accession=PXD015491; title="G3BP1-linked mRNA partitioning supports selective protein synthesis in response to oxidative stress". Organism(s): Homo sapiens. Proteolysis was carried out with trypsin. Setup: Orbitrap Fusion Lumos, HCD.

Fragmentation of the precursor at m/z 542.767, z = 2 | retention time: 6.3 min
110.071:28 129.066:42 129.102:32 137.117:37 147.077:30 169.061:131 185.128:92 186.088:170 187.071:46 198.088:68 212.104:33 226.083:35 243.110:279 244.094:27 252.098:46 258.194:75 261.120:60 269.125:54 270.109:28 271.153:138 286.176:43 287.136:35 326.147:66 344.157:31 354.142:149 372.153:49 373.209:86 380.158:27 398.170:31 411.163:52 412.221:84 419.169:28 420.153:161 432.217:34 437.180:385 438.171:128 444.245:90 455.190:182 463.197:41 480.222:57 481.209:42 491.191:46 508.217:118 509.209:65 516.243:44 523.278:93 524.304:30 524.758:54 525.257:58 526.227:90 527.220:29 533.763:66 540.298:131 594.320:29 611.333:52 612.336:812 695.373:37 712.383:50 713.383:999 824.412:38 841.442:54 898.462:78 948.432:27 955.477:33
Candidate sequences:
1) EGGQTAPASTR[Label:13C(6)15N(4)], 99%
Molecular formula: C36[13C]6H71N11[15N]4O18 | Theoretical neutral mass: 1083.5184 Da | Share of listed intensity explained: 63% | Stretches of unproven order: none
Annotated peaks:
169.061,b2-18
185.128,y1
186.088,internal-GQ
187.071,b2
226.083,b3-18
243.110,internal-GGQ
244.094,b3
269.125,internal-GQT-18
271.153,y5(2+)
286.176,y2
287.136,internal-GQT
344.157,a4
354.142,b4-18
372.153,b4
373.209,y3
412.221,y8-18(2+)
444.245,y4
455.190,b5-18
526.227,b6-18
533.763,p-18(2+)
594.320,y6-18
612.336,y6
695.373,y7-18
713.383,y7
824.412,y8-17
841.442,y8
898.462,y9
955.477,y10